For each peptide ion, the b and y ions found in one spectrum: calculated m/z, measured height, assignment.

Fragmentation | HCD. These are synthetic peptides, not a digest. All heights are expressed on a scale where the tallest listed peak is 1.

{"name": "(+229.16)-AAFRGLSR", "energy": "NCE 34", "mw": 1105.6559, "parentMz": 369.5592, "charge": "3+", "peakList": [[175.119, 0.740, "y1"], [188.121, 0.020, "y3(2+)"], [262.151, 0.260, "y2"], [294.682, 0.040, "y5(2+)"], [301.207, 0.260, "b1"], [338.211, 0.220, "b4(2+)"], [366.721, 0.150, "b5(2+)"], [368.217, 0.040, "y6(2+)"], [372.244, 1.000, "b2"], [375.235, 0.130, "y3"], [403.735, 0.190, "y7(2+)"], [423.263, 0.180, "b6(2+)"], [432.257, 0.980, "y4"], [466.779, 0.320, "b7(2+)"], [519.313, 0.250, "b3"]]}

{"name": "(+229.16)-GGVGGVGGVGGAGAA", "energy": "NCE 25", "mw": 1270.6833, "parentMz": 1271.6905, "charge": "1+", "peakList": [[443.282, 0.280, "b3"], [557.324, 0.190, "b5"], [656.393, 0.770, "b6"], [713.414, 0.280, "b7"], [770.436, 0.170, "b8"], [829.416, 0.180, "y12"], [869.504, 1.000, "b9"], [926.526, 0.310, "b10"], [983.547, 0.290, "b11"], [985.506, 0.180, "y14"], [1054.584, 0.790, "b12"], [1111.606, 0.170, "b13"], [1182.643, 0.740, "b14"]]}

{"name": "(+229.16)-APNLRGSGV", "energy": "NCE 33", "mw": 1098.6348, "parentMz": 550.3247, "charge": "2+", "peakList": [[118.086, 0.040, "y1"], [175.108, 0.210, "y2"], [262.140, 0.060, "y3"], [301.207, 1.000, "b1"], [319.161, 0.060, "y4"], [391.248, 0.280, "b5(2+)"], [400.225, 0.030, "y8(2+)"], [419.758, 0.060, "b6(2+)"], [463.274, 0.070, "b7(2+)"], [475.262, 0.020, "y5"], [491.785, 0.100, "b8(2+)"], [512.303, 0.120, "b3"], [588.346, 0.020, "y6"], [625.387, 0.070, "b4"], [799.442, 0.360, "y8"]]}

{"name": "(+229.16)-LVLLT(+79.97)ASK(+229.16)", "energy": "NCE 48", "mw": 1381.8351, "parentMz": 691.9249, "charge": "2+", "peakList": [[343.254, 1.000, "b1"], [376.276, 0.300, "y1"], [442.323, 0.710, "b2"], [463.308, 0.200, "y2"], [534.345, 0.190, "y3"], [555.407, 0.350, "b3"], [668.491, 0.090, "b4"]]}

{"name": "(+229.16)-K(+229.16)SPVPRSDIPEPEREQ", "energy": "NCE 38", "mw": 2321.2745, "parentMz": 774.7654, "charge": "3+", "peakList": [[147.076, 0.174, "y1"], [294.218, 0.043, "b1(2+)"], [337.734, 0.043, "b2(2+)"], [432.220, 0.130, "y3"], [435.794, 0.174, "b4(2+)"], [562.371, 0.065, "b6(2+)"], [587.428, 0.130, "b1"], [605.887, 0.022, "b7(2+)"], [658.315, 0.435, "y5"], [663.401, 1.000, "b8(2+)"], [674.460, 0.043, "b2"], [719.943, 0.109, "b9(2+)"], [832.990, 0.435, "b11(2+)"], [868.434, 0.043, "y15(2+)"], [870.581, 0.065, "b4"], [884.411, 0.239, "y7"], [946.038, 0.087, "b13(2+)"], [997.495, 0.326, "y8"], [1199.554, 0.043, "y10"]]}

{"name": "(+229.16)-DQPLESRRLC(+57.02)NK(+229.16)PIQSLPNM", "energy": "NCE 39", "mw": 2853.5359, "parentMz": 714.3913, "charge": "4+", "peakList": [[150.058, 0.230, "y1"], [264.101, 0.580, "y2"], [345.197, 1.000, "b1"], [361.154, 0.580, "y3"], [404.561, 0.030, "b8(3+)"], [473.256, 1.000, "b2"], [528.288, 0.040, "b7(2+)"], [533.614, 0.040, "b11(3+)"], [570.308, 0.130, "b3"], [606.338, 0.070, "b8(2+)"], [652.700, 0.080, "y14(3+)"], [683.393, 0.220, "b4"], [685.051, 0.040, "b13(3+)"], [722.745, 0.200, "b14(3+)"], [765.432, 0.310, "b15(3+)"], [794.442, 0.130, "b16(3+)"], [794.770, 0.140, "y18(3+)"], [799.917, 0.100, "b11(2+)"], [812.435, 0.360, "b5"], [1055.568, 0.060, "b7"]]}

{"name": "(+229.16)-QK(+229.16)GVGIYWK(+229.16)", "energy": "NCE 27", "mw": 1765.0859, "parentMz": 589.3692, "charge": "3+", "peakList": [[358.247, 0.182, "b2(2+)"], [376.276, 0.273, "y1"], [386.758, 0.091, "b3(2+)"], [436.292, 0.727, "b4(2+)"], [464.803, 0.364, "b5(2+)"], [521.345, 1.000, "b6(2+)"], [562.355, 0.545, "y2"], [602.876, 0.909, "b7(2+)"], [695.916, 0.182, "b8(2+)"], [704.939, 0.273, "y8(2+)"], [725.418, 0.455, "y3"], [895.524, 0.273, "y5"]]}

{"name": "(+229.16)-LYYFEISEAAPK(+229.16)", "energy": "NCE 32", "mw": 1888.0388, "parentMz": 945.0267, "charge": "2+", "peakList": [[343.254, 0.300, "b1"], [376.276, 0.110, "y1"], [473.328, 1.000, "y2"], [506.318, 0.280, "b2"], [544.366, 0.200, "y3"], [615.403, 0.160, "y4"], [669.381, 0.240, "b3"], [744.445, 0.070, "y5"], [816.449, 0.150, "b4"], [831.477, 0.240, "y6"], [944.561, 0.600, "y7"], [1058.576, 0.190, "b6"], [1073.604, 0.090, "y8"], [1145.608, 0.090, "b7"], [1220.672, 0.110, "y9"], [1274.651, 0.120, "b8"], [1345.688, 0.200, "b9"], [1383.736, 0.090, "y10"], [1416.725, 0.230, "b10"], [1546.799, 0.090, "y11"]]}

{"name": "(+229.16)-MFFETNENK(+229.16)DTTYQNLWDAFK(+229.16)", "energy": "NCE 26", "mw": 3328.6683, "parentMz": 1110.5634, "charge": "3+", "peakList": [[361.211, 0.229, "b1"], [376.276, 0.413, "y1"], [508.279, 0.110, "b2"], [523.344, 0.202, "y2"], [594.381, 0.917, "y3"], [655.348, 0.083, "b3"], [709.408, 0.284, "y4"], [784.390, 0.138, "b4"], [800.416, 0.128, "b9(2+)"], [857.929, 0.697, "b10(2+)"], [885.438, 0.073, "b5"], [895.488, 0.367, "y5"], [908.453, 0.110, "b11(2+)"], [958.977, 0.202, "b12(2+)"], [999.481, 0.046, "b6"], [1008.572, 0.138, "y6"], [1040.509, 0.220, "b13(2+)"], [1044.562, 0.083, "y13(2+)"], [1101.583, 0.293, "y14(2+)"], [1104.538, 1.000, "b14(2+)"], [1122.615, 0.193, "y7"], [1128.523, 0.101, "b7"], [1161.559, 0.257, "b15(2+)"], [1218.101, 0.395, "b16(2+)"], [1223.126, 0.073, "y16(2+)"], [1250.673, 0.101, "y8"], [1273.650, 0.147, "y17(2+)"], [1311.141, 0.083, "b17(2+)"], [1338.171, 0.064, "y18(2+)"], [1368.654, 0.459, "b18(2+)"], [1404.173, 0.101, "b19(2+)"], [1411.706, 0.064, "y19(2+)"], [1477.707, 0.055, "b20(2+)"], [1485.240, 0.101, "y20(2+)"], [1615.832, 0.055, "y11"]]}

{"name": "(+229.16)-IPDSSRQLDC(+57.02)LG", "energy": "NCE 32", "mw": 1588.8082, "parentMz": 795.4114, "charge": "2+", "peakList": [[343.254, 0.450, "b1"], [349.154, 0.010, "y3"], [443.253, 0.030, "b6(2+)"], [507.283, 0.010, "b7(2+)"], [555.334, 0.160, "b3"], [563.825, 0.020, "b8(2+)"], [621.338, 0.390, "b9(2+)"], [624.288, 0.010, "y11(2+)"], [642.366, 0.020, "b4"], [701.353, 0.070, "b10(2+)"], [705.324, 0.010, "y6"], [729.398, 0.020, "b5"], [757.895, 0.050, "b11(2+)"], [861.425, 0.010, "y7"], [885.499, 0.010, "b6"], [948.457, 0.020, "y8"], [1035.489, 0.310, "y9"], [1150.516, 0.020, "y10"], [1241.669, 0.010, "b9"], [1247.568, 1.000, "y11"]]}